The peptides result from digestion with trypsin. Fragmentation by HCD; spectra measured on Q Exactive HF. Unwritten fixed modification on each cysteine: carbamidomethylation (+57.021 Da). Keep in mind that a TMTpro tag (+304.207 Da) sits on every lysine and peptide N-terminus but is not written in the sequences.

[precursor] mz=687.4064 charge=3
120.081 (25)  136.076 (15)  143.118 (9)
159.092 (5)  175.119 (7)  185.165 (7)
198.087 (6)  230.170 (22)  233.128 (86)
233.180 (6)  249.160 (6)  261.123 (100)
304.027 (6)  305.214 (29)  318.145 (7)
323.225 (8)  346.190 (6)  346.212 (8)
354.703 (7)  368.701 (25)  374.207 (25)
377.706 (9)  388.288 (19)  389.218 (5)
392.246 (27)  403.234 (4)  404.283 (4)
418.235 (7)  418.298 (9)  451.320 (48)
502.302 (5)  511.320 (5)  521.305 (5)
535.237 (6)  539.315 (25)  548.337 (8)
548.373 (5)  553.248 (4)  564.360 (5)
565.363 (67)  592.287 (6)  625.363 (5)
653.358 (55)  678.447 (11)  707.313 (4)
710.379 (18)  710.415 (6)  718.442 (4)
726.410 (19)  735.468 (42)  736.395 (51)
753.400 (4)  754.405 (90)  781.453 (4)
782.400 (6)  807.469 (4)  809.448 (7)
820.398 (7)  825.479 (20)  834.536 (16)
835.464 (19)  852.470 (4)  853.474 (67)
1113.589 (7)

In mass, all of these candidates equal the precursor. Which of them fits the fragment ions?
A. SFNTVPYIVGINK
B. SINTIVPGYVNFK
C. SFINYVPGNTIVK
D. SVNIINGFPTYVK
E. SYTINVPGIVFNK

Candidate A. For the b and y ions, the match counts are 11 for A, 2 for B, 3 for C, 3 for D and 3 for E.

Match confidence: 99%
Peak labels: 120.081 F immonium; 136.076 Y immonium; 233.128 PY-CO internal; 261.123 PY internal; 305.214 cleaved tag; 374.207 PYI internal; 392.246 b1+; 451.320 y1+; 511.320 a2+; 521.305 b2-H2O+; 539.315 b2+; 548.337 y2-NH3+; 565.363 y2+; 625.363 a3+; 653.358 b3+; 678.447 y3+; 718.442 y4-NH3+; 726.410 a4+; 735.468 y4+; 736.395 b4-H2O+; 754.405 b4+; 825.479 a5+; 834.536 y5+; 835.464 b5-H2O+; 853.474 b5+; 1113.589 b7+